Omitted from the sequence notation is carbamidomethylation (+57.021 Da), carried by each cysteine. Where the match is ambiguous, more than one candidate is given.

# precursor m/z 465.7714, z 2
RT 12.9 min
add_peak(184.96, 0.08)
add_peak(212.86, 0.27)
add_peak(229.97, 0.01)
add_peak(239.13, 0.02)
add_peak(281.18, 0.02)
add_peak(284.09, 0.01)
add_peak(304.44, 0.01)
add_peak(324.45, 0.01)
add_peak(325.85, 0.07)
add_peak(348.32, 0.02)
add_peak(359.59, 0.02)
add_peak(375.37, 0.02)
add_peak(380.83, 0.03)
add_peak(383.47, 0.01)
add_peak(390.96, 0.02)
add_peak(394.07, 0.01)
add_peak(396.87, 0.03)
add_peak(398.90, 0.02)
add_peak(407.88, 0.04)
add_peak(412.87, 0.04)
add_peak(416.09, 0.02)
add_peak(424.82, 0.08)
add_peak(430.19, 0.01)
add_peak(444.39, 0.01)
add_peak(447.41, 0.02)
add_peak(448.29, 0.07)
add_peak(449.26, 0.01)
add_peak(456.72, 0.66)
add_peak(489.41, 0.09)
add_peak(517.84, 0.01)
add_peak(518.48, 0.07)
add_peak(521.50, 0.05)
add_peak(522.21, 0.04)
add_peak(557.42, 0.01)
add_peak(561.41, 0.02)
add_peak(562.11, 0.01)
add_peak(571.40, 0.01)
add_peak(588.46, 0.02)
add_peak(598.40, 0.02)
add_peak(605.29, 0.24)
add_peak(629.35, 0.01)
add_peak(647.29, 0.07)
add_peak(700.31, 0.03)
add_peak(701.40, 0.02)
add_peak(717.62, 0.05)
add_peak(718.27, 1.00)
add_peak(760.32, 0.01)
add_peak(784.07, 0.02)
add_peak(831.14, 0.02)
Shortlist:
1. VILSGGQEK - strong
Elemental formula: C40H71N11O14
Calculated monoisotopic mass: 929.5182 Da
Precursor mass error: +10.8 ppm
Intensity explained: 66%
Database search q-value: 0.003
Protein's organism: Akkermansia muciniphila
Precursor neutral mass: 929.528 Da
Identified fragments: 184.96 [a2], 212.86 [b2], 359.59 [y7^2], 456.72 [precursor-H2O^2], 605.29 [y6], 700.31 [y7-H2O], 718.27 [y7]

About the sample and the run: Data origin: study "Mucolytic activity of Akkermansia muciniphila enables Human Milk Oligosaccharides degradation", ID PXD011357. Organism(s): Akkermansia muciniphila ATCC BAA-835. The study asks whether Akkermansia muciniphila can grow on human milk and degrade human milk oligosaccharides using its mucin-degrading enzymes. Label-free proteomics compared cells grown in basal medium with purified mucin (15 h) against cells grown with 10% human milk (48 h), with 4 biological replicates each and each gel lane cut into three slices. Conditions of this sample: strain: Muc T (ATCC BAA-835); material: cells; genotype: wild type; medium: basal medium with 0.5% purified mucin; time: 15 h. The proteins had been digested by trypsin. Instrument: LTQ Orbitrap, CID. Fragment m/z values are accurate only to about 0.5.